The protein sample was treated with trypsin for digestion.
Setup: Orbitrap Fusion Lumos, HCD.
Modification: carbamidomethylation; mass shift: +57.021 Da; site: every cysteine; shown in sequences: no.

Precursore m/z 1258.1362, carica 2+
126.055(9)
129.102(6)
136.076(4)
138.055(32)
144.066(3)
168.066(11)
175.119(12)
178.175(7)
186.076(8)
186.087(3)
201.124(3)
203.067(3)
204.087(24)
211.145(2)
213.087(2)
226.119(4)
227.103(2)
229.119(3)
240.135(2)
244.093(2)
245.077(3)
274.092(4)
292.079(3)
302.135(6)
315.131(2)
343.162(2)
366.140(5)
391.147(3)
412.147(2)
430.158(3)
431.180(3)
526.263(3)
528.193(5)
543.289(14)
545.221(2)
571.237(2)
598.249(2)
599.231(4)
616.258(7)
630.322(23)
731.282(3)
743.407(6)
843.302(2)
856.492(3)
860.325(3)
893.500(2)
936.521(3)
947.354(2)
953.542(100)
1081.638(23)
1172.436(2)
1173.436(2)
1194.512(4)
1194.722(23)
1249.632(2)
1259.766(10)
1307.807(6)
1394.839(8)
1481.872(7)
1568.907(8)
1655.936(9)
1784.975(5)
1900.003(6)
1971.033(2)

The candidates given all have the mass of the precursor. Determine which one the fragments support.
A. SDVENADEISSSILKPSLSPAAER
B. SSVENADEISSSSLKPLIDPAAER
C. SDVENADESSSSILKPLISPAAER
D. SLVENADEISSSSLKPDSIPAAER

Choice C (SDVENADESSSSILKPLISPAAER). Totals of matched b and y ions: 15 for A, 2 for B, 24 for C and 4 for D.

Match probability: 99%
Peaks accounted for: 175.119 y1, 186.087 NA internal, 201.124 SI internal, 203.067 b2, 211.145 PL internal, 229.119 VE internal, 240.135 PAA internal, 244.093 EN internal, 245.077 DE internal, 302.135 b3, 315.131 ENA internal, 343.162 VEN internal, 391.147 ESSS internal, 430.158 ENAD internal, 431.180 b4, 526.263 y5-NH3, 528.193 b5-NH3, 543.289 y5, 545.221 b5, 598.249 b6-H2O, 599.231 b6-NH3, 616.258 b6, 630.322 y6, 731.282 b7, 743.407 y7, 843.302 b8-NH3, 856.492 y8, 860.325 b8, 936.521 y9-NH3, 947.354 b9, 953.542 y9, 1081.638 y10, 1194.722 y11, 1307.807 y12, 1394.839 y13, 1481.872 y14, 1568.907 y15, 1655.936 y16, 1784.975 y17, 1900.003 y18, 1971.033 y19